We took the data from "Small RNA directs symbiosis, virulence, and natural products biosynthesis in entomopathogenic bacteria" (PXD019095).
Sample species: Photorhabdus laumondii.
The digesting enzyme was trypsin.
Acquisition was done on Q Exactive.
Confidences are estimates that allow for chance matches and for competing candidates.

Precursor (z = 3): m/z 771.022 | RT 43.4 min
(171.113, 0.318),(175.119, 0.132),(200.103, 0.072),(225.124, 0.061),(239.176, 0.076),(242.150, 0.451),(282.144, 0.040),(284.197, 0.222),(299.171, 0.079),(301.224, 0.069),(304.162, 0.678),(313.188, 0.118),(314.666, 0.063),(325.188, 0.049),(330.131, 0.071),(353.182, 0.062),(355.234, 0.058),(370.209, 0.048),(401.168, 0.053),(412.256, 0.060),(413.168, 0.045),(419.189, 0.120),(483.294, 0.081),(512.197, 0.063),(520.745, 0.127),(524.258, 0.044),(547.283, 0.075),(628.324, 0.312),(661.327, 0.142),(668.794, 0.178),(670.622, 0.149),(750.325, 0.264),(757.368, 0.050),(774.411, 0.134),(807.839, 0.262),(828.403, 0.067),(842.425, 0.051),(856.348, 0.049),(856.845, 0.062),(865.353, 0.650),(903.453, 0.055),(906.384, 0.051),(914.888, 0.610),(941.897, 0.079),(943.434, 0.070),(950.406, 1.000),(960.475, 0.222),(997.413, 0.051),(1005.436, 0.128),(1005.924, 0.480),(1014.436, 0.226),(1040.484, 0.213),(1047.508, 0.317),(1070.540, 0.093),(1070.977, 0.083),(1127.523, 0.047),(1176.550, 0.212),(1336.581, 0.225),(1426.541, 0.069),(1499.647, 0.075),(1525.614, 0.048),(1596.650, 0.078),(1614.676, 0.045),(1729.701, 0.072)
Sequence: GLLQAVDDYC[Carbamidomethyl]ESGELNKDER
Assignment confidence: very strong, 99%
Modifications: carbamidomethylation on C10
Elemental formula: C95H151N27O38S
Explained intensity: 81%
Backbone bonds with an ion: 19 of 19
Source protein: Nucleoid-associated protein plu2870 (plu2870, P60054)
Location: 200-219
Species: Photorhabdus laumondii
Measured neutral mass: 2310.044 Da
Interpreted peaks: 175.119 = y1; 304.162 = y2; 419.189 = y3; 547.283 = y4; 661.327 = y5; 774.411 = y6; 903.453 = y7; 960.475 = y8; 1047.508 = y9; 524.258 = y9^2; 1176.550 = y10; 1336.581 = y11; 668.794 = y11^2; 1499.647 = y12; 750.325 = y12^2; 1614.676 = y13; 807.839 = y13^2; 1729.701 = y14; 865.353 = y14^2; 914.888 = y15^2; 950.406 = y16^2; 1014.436 = y17^2; 1070.977 = y18^2; 1127.523 = y19^2; 171.113 = b2; 284.197 = b3; 412.256 = b4; 483.294 = b5; 1596.650 = y13-18; 856.348 = y14-18^2; 856.845 = y14-17^2; 941.897 = y16-17^2; 1005.436 = y17-18^2; 1005.924 = y17-17^2; 200.103 = internal QA; 242.150 = internal LQ; 299.171 = internal QAV; 313.188 = internal LQA; 330.131 = internal VDD; 355.234 = internal LLQ; 401.168 = internal AVDD